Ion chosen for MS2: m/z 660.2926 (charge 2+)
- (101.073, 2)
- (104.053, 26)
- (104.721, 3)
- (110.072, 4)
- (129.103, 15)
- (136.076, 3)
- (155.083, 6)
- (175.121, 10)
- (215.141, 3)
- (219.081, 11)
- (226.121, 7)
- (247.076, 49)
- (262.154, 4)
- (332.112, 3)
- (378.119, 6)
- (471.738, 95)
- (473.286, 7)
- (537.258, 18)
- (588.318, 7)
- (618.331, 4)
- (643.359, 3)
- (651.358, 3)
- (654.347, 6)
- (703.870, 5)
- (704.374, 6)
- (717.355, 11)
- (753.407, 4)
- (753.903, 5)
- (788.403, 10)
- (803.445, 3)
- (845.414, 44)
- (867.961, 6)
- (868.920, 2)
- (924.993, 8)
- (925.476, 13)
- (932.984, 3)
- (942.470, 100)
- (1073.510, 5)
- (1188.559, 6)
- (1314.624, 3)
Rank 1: MDMPGAEDNLAR
ID confidence: 99%
Modifications: none | Chemical formula: C52H86N16O20S2 | Theoretical neutral mass: 1318.5646 Da | Explained intensity: 78% | Protein match: GTPase Obg (obg, A0A8S0X2Q7) | Residues: 284-295 | Protein's organism: Acididesulfobacillus acetoxydans | Observed mass: 1318.571 Da | Order not fixed by the main ion series: M1-D2, N9-A11
Peak annotations:
- (101.073, 2) ?
- (104.053, 26) M immonium
- (104.721, 3) ?
- (110.072, 4) ?
- (129.103, 15) ?
- (136.076, 3) ?
- (155.083, 6) int(PG)
- (175.121, 10) y1
- (215.141, 3) ?
- (219.081, 11) a2
- (226.121, 7) int(PGA)
- (247.076, 49) b2
- (262.154, 4) ?
- (332.112, 3) ?
- (378.119, 6) b3
- (471.738, 95) y9++
- (473.286, 7) y4
- (537.258, 18) y10++
- (588.318, 7) y5
- (618.331, 4) ?
- (643.359, 3) ?
- (651.358, 3) ?
- (654.347, 6) ?
- (703.870, 5) ?
- (704.374, 6) ?
- (717.355, 11) y6
- (753.407, 4) ?
- (753.903, 5) ?
- (788.403, 10) y7
- (803.445, 3) ?
- (845.414, 44) y8
- (867.961, 6) ?
- (868.920, 2) ?
- (924.993, 8) ?
- (925.476, 13) ?
- (932.984, 3) ?
- (942.470, 100) y9
- (1073.510, 5) y10
- (1188.559, 6) ?
- (1314.624, 3) ?

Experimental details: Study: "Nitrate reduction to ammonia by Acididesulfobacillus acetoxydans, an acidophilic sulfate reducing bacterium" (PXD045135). The sample comes from Acididesulfobacillus acetoxydans. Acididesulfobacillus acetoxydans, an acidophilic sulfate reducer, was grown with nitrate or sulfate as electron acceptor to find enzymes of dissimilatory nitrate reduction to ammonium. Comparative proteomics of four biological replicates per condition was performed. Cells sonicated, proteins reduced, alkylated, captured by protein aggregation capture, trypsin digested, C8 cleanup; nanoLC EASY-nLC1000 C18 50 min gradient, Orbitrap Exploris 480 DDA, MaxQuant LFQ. Conditions of this sample: strain: DSM 29876; material: cells; medium: anoxic basal medium with glycerol and yeast extract; time: mid-exponential phase; treatment: sulfate as electron acceptor (20 mM sulfate). Protease for the digest: trypsin. Fragmentation was carried out by HCD, with Orbitrap Exploris 480 as the instrument.